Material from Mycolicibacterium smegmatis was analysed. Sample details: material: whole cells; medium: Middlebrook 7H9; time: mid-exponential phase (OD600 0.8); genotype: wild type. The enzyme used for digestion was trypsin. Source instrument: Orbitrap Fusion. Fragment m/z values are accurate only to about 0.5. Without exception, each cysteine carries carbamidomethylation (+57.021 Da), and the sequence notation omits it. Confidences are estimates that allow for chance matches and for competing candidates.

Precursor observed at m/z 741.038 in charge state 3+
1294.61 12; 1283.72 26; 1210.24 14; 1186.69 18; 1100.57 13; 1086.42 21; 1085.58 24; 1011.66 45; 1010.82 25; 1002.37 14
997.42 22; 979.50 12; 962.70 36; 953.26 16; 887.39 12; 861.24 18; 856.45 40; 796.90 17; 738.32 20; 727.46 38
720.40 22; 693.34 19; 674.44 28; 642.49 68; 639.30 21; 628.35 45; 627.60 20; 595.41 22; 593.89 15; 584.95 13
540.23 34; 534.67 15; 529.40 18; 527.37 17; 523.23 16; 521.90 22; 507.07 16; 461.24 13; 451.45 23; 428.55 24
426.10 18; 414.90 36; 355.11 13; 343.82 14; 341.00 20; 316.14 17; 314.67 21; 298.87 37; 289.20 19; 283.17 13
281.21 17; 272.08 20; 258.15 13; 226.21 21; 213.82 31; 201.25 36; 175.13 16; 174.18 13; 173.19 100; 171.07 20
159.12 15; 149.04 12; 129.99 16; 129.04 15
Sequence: TVPKGEQPTPSGWEVTTHGGR
ID confidence: very high, 99%
Mods: none
Elemental formula: C96H149N29O32
Calculated mass: 2220.0923 Da
Explained intensity: 43%
Backbone bonds with an ion: 11 of 20
Source protein: Imidazole glycerol phosphate synthase subunit HisF (hisF, A0QX87)
Position in protein: 138-158
Stretches of unproven order: T1-V2, K4-T9, S11-G12, T17-H18
Labelled peaks:
1294.61 12 ?; 1283.72 26 y12; 1210.24 14 ?; 1186.69 18 y11; 1100.57 13 ?; 1086.42 21 ?; 1085.58 24 ?; 1011.66 45 ?; 1010.82 25 ?; 1002.37 14 ?
997.42 22 ?; 979.50 12 ?; 962.70 36 y18²⁺; 953.26 16 ?; 887.39 12 ?; 861.24 18 ?; 856.45 40 y8; 796.90 17 ?; 738.32 20 ?; 727.46 38 y7
720.40 22 ?; 693.34 19 ?; 674.44 28 b13-H2O²⁺ or y19³⁺; 642.49 68 y12²⁺; 639.30 21 ?; 628.35 45 y6; 627.60 20 ?; 595.41 22 b6-NH3; 593.89 15 y11²⁺; 584.95 13 y11-H2O²⁺
540.23 34 ?; 534.67 15 ?; 529.40 18 ?; 527.37 17 y5; 523.23 16 ?; 521.90 22 y9²⁺; 507.07 16 ?; 461.24 13 ?; 451.45 23 ?; 428.55 24 ?
426.10 18 ?; 414.90 36 ?; 355.11 13 ?; 343.82 14 ?; 341.00 20 ?; 316.14 17 ?; 314.67 21 y6²⁺; 298.87 37 ?; 289.20 19 y3; 283.17 13 ?
281.21 17 ?; 272.08 20 ?; 258.15 13 ?; 226.21 21 ?; 213.82 31 b4²⁺ or y4²⁺; 201.25 36 b2; 175.13 16 y1; 174.18 13 ?; 173.19 100 a2; 171.07 20 ?
159.12 15 imm(W); 149.04 12 ?; 129.99 16 ?; 129.04 15 ?